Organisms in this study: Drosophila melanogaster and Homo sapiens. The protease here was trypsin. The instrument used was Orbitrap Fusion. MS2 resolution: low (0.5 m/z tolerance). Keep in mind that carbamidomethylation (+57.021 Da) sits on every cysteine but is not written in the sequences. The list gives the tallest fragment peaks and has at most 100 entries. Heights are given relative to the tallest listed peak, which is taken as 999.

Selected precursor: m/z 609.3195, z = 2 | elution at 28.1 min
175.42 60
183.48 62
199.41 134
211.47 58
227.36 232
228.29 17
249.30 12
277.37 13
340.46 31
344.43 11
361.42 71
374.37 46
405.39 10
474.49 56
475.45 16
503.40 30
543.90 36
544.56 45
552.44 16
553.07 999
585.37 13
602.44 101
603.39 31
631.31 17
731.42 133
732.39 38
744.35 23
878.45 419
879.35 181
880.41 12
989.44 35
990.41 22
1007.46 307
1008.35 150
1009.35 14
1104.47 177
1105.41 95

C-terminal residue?
It is arginine (R).

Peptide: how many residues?
9 residues long.

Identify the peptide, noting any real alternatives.
IPEFEQLWR - very high

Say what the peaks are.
[(175.42, "y1"), (361.42, "y2"), (474.49, "y3"), (602.44, "y4"), (731.42, "y5"), (878.45, "y6"), (1007.46, "y7"), (1104.47, "y8"), (553.07, "y8 2+"), (211.47, "b2"), (340.46, "b3"), (744.35, "b6"), (989.44, "y7-H2O"), (543.90, "y8-H2O 2+"), (183.48, "a2"), (475.45, "y3 13C"), (603.39, "y4 13C"), (732.39, "y5 13C"), (879.35, "y6 13C"), (990.41, "y7-H2O 13C"), (1008.35, "y7 13C"), (1105.41, "y8 13C")]